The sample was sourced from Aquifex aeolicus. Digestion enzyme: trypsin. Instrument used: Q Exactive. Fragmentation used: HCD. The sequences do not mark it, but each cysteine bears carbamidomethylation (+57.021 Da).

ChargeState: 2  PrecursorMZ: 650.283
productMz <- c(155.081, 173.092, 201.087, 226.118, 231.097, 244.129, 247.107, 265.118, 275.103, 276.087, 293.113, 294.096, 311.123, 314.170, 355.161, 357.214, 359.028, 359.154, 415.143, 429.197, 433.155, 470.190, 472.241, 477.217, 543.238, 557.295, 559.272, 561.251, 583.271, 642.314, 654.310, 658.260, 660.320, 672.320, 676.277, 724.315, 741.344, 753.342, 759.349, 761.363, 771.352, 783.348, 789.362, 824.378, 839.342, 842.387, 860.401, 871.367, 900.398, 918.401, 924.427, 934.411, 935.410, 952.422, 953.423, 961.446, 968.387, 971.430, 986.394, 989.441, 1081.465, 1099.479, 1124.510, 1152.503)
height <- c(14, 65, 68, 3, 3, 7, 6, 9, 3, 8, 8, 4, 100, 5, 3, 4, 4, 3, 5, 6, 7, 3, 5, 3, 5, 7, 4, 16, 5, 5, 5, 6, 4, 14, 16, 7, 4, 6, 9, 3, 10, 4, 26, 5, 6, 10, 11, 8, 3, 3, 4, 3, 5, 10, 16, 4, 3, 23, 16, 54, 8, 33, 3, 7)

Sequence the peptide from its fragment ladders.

Since the precursor at m/z 650.283 has charge 2+, its neutral mass is 1298.551 Da.

y series, reading in from the C-terminus, initial value water plus a proton (19.018):
y2 311.123: +292.105 = a gap that fits E + Y (order open)
y? 871.367: +560.244 = unidentified residues
y? 986.394: +115.027 = D
y? 1099.479: +113.085 = L/I
MH+ minus the last y ion: 200.08 = a gap that fits A + E (order open)

b ladder, read from the N-terminal end, beginning with a proton (1.007):
b2 201.087: +200.080 = a gap that fits A + E (order open)
b3 314.170: +113.083 = L/I
b4 429.197: +115.027 = D
b5 557.295: +128.098 = K
b6 672.320: +115.025 = D
b7 759.349: +87.029 = S
b8 860.401: +101.052 = T
b9 989.441: +129.040 = E
b10 1152.503: +163.062 = Y
From: last b ion; to: whole peptide (MH+ - H2O); difference: 129.05 = E

The steps fix [200.080]LDKDSTEYE, where a mass stands for residues that they leave open. Leu and Ile weigh the same, so both are written L.

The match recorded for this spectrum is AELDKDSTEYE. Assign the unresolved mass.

The gap of 200.080 is AE, calculated 200.080.
Total: 1298.551 Da calculated, 1298.551 Da from the precursor.

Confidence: confident, 99%
Labelled peaks: {"y2": 311.12, "b2": 201.09, "a2": 173.09, "b9": 989.44, "y9": 1099.48, "b9-H2O": 971.43, "y8": 986.39, "b6": 672.32, "b8": 860.40, "b8-H2O": 842.39, "b7": 759.35, "y2-H2O": 293.11, "y9-H2O": 1081.47, "y7": 871.37, "b10": 1152.50, "internal DSTE": 433.16, "internal DK": 244.13, "b5": 557.30, "b4": 429.20, "internal LDKD": 472.24, "b3": 314.17, "b6-H2O": 654.31, "a9": 961.45, "internal LDK": 357.21, "b7-H2O": 741.34, "a10": 1124.51, "y8-H2O": 968.39, "internal TE": 231.10, "internal DKD": 359.15}